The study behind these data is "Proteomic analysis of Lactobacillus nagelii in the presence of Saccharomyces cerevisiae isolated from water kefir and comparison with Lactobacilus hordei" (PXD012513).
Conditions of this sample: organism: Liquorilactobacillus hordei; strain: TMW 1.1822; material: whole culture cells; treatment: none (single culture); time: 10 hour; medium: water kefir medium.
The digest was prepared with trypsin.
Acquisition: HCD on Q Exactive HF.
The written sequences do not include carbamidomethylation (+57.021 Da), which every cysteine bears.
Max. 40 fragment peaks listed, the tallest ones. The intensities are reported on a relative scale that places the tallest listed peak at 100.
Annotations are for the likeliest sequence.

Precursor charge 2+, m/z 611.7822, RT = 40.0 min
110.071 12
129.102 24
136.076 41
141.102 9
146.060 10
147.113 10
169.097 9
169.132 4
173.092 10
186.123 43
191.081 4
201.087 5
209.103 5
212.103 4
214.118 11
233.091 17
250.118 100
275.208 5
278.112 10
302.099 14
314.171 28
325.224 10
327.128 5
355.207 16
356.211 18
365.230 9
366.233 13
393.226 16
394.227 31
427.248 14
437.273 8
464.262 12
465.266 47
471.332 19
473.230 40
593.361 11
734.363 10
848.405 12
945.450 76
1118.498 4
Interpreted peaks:
- y1-H2O, 129.102
- imm. Y, 136.076
- y1, 147.113
- a2, 250.118
- b2, 278.112
- int(PND), 327.128
- y8++, 473.230
- y6, 734.363
- y7, 848.405
- y8, 945.450
Rank 1: NYPNDETLEK
Posterior probability: 90%
Elemental formula: C52H79N13O21
Theoretical neutral mass: 1221.5513 Da
Precursor mass error: -1.2 ppm
Intensity explained: 44%
Bonds covered: 4 of 9
From protein: UPF0122 protein BSQ49_07575 (BSQ49_07575, A0A3Q8C9R0)
Residues: 93-102
Taxon: Liquorilactobacillus hordei
Observed mass: 1221.550 Da
Residues whose order the peaks leave open: N1-Y2, D5-E9